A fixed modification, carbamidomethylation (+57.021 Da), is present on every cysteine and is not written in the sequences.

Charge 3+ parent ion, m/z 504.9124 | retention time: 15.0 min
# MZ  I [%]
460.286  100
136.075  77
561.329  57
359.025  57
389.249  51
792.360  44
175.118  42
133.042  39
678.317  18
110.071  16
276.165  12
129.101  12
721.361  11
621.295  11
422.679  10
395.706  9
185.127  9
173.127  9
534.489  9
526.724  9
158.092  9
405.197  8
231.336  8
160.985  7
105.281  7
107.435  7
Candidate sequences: {"YARTEGNCTALTR": "very strong"}
Modifications: only the fixed ones; Formula: C61H101N21O22S; Calculated monoisotopic mass: 1511.7151 Da; Share of listed intensity explained: 74%; Bond coverage: 8 of 12; Source protein: Cornulin (CRNN, Q9UBG3); Measured neutral mass: 1511.715 Da; Order not fixed by the main ion series: Y1-E5
Ion assignments: Imm-C(cam) (133.04), Imm-Y (136.08), y1-NH3 (158.09), y1 (175.12), AL internal (185.13), y2 (276.17), y3 (389.25), y4 (460.29), y5 (561.33), b5 (621.30), b6 (678.32), y6 (721.36), b7 (792.36)

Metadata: The material is from Homo sapiens. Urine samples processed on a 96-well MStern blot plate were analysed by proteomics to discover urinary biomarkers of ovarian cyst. Experimental condition: material: urine; method: MStern blot, Q Exactive, 75 min gradient, DDA. Peptides were generated by digestion with trypsin. The data were collected using HCD fragmentation.